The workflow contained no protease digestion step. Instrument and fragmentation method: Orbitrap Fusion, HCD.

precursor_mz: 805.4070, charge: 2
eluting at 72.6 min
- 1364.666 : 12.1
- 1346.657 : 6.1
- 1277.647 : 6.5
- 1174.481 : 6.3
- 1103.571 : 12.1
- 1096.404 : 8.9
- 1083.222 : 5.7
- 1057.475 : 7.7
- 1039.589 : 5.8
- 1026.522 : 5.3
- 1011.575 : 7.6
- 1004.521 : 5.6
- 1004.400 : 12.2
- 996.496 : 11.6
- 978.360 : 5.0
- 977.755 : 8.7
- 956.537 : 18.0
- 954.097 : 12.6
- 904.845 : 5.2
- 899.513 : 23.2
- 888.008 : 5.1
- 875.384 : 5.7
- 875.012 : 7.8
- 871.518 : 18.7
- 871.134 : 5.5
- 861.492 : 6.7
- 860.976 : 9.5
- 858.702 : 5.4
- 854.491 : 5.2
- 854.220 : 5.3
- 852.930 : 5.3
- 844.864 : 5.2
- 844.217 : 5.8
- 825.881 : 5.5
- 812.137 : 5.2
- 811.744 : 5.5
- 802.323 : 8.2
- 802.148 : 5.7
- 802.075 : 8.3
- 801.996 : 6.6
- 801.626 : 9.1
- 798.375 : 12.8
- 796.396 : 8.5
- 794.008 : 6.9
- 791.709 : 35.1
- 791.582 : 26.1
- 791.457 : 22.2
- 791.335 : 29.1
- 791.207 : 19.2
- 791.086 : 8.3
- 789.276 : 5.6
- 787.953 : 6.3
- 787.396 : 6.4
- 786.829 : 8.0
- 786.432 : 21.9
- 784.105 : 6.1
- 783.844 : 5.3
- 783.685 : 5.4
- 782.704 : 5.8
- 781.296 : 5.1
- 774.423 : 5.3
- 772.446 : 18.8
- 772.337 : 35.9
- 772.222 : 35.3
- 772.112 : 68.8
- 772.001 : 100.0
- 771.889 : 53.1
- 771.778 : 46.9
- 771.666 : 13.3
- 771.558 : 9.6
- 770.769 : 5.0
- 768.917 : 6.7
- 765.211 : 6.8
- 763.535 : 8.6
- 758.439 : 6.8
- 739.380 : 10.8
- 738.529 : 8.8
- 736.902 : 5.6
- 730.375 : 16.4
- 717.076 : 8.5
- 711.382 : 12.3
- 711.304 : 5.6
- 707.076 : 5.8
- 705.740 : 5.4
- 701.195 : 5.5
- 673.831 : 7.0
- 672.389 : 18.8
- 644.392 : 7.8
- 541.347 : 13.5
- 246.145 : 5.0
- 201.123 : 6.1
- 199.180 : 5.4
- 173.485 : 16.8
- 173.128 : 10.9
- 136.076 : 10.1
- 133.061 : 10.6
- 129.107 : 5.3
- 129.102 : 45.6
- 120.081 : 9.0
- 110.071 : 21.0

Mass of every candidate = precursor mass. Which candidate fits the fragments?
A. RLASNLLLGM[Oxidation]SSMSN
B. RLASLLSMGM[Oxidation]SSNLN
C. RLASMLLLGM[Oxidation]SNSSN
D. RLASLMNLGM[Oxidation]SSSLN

RLASLMNLGM[Oxidation]SSSLN, listed as D. Ion matches (b and y): 2 for A, 5 for B, 3 for C and 12 for D.

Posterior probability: 0.99
Peak annotations: b8 (899.513); b7 (786.432); b6 (672.389); a8 (871.518); b9 (956.537); b14-H2O(2+) (730.375); b5 (541.347); b13 (1364.666); b10 (1103.571); b14(2+) (739.380); y1 (133.061); parent-H2O(2+) (796.396); a6 (644.392); b13-H2O(2+) (673.831); a7 (758.439); b12 (1277.647); b13-H2O (1346.657); y7 (711.304); y2 (246.145)